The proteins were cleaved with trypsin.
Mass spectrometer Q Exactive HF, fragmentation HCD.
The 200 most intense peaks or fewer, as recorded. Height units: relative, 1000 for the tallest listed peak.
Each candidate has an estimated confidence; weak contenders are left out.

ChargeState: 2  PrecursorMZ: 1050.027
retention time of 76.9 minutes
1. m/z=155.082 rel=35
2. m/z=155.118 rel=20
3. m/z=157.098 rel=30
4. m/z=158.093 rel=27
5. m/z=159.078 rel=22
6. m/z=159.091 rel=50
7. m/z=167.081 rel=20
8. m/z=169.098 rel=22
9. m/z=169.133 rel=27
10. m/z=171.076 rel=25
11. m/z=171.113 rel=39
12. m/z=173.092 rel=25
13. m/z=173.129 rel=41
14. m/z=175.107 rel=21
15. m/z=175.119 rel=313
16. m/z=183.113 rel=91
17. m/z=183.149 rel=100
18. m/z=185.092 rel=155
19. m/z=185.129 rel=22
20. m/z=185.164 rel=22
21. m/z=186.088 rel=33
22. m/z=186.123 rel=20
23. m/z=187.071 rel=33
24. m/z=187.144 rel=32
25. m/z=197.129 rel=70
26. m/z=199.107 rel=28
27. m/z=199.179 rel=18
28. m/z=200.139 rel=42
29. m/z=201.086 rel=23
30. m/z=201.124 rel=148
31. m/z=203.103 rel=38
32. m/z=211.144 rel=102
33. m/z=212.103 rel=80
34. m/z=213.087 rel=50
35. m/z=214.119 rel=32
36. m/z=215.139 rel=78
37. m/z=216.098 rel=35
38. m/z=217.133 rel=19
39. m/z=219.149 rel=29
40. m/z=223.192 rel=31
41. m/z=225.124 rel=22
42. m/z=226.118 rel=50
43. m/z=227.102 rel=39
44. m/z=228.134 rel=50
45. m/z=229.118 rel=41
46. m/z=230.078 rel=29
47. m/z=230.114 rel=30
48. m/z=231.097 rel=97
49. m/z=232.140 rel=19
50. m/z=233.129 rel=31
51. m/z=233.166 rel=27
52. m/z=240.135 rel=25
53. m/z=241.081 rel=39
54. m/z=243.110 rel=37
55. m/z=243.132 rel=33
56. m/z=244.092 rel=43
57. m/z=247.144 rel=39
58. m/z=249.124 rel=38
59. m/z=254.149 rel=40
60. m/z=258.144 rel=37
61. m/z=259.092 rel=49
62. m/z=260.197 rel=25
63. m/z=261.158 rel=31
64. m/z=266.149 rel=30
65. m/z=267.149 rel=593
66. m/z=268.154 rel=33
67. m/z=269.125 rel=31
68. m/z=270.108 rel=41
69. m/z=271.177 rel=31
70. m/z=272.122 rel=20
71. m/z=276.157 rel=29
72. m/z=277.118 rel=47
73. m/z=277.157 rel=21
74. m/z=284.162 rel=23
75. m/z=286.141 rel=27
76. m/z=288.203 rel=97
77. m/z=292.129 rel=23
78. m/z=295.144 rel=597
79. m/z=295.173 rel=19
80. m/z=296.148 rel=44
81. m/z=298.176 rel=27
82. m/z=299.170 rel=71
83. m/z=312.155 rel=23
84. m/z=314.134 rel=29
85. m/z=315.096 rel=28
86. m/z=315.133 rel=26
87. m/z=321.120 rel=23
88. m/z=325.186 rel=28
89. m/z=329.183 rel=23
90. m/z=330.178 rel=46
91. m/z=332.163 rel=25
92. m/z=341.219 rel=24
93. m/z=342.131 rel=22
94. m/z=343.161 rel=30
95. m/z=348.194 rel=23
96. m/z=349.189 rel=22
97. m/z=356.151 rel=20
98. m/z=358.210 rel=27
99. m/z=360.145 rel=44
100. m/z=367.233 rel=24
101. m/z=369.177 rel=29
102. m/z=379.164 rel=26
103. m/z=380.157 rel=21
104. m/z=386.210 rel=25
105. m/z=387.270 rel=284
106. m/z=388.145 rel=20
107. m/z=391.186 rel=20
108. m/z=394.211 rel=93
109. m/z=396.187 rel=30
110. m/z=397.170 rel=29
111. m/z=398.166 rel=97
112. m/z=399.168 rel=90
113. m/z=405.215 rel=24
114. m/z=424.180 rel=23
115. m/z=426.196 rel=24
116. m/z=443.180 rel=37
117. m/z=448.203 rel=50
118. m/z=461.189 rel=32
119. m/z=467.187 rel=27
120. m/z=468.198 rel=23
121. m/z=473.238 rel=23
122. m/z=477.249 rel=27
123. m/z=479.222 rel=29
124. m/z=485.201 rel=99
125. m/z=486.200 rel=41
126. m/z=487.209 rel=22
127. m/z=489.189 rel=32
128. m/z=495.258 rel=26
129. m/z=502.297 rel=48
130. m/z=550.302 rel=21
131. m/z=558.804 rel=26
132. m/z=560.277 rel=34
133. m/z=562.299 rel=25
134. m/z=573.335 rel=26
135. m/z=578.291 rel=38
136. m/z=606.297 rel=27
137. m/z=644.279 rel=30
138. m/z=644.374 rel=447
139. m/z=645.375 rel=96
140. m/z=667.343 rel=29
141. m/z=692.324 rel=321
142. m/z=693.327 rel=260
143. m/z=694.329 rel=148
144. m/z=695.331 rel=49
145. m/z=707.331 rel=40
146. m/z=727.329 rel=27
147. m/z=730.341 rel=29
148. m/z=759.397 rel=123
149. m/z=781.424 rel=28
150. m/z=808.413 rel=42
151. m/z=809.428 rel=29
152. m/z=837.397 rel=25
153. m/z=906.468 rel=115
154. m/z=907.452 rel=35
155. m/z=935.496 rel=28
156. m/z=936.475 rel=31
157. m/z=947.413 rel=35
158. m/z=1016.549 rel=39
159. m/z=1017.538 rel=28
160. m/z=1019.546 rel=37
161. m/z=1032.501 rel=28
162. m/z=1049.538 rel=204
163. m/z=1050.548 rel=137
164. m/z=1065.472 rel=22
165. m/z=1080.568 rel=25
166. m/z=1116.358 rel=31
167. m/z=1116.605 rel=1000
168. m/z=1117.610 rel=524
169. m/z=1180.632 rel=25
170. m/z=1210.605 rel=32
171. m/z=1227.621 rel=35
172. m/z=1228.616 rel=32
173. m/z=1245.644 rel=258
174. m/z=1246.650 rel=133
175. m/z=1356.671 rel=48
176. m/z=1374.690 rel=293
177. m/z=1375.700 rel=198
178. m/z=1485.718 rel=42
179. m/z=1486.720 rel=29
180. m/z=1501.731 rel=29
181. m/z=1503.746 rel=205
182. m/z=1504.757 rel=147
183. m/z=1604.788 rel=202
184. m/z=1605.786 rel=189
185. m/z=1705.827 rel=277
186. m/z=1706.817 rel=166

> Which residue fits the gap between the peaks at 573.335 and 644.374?
Gap of 71.039 observed, consistent with residue mass 71.037 for alanine (A).

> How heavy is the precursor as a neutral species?
Subtract 1.00728 from the m/z and multiply the result by 2: 2098.039 Da.

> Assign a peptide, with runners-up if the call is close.
FFVTTEEEPLFDAADVLR (prob. 90%)

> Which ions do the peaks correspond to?
1116.61: y10, 295.14: b2, 267.15: a2, 1117.61: y10 isotope, 644.37: y6, 175.12: y1, 1374.69: y12, 387.27: y3, 1705.83: y15, 1245.64: y11, 1503.75: y13, 1604.79: y14, 1375.70: y12 isotope, 1605.79: y14 isotope, 1706.82: y15 isotope, 185.09: internal TT-H2O, 201.12: internal VT, 1504.76: y13 isotope, 1246.65: y11 isotope, 759.40: y7, 906.47: y8, 211.14: internal PL, 183.15: internal PL-CO, 231.10: internal TE, 288.20: y2, 645.38: y6 isotope, 394.21: b3, 183.11: internal VT-H2O, 213.09: internal TE-H2O, 259.09: internal EE, 502.30: y4, 1356.67: y12-H2O, 296.15: b2 isotope, 1485.72: y13-H2O, 173.13: internal VT-CO, 707.33: b6-H2O, 227.10: internal EP, 247.14: internal FV, 241.08: internal EE-H2O, 203.10: internal TT, 578.29: b5-H2O, 1019.55: y9, 1227.62: y11-H2O, 268.15: a2 isotope, 187.07: internal DA, 461.19: internal TTEE, 1228.62: y11-H2O isotope, 271.18: y2-NH3, 261.16: internal LF, 219.15: internal FV-CO, 1486.72: y13-H2O isotope, 199.11: internal EP-CO, 358.21: internal PLF, 233.17: internal LF-CO, 286.14: internal ADV, 477.25: b4-H2O, 158.09: y1-NH3, 573.34: y5, 558.80: y10 2+, 495.26: b4, 473.24: internal PLFD, 348.19: internal FVT, 159.08: internal DA-CO, 175.11: internal TT-CO

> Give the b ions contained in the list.
b2, b3 and b4.

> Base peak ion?
m/z: 1116.605 | Ion: y10 | Description: the last 10 residues (PLFDAADVLR), charge 1+

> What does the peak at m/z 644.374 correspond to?
Assignment for m/z 644.374: y6, i.e. the last 6 residues (AADVLR), charge 1+.

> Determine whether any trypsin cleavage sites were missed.
No site was missed.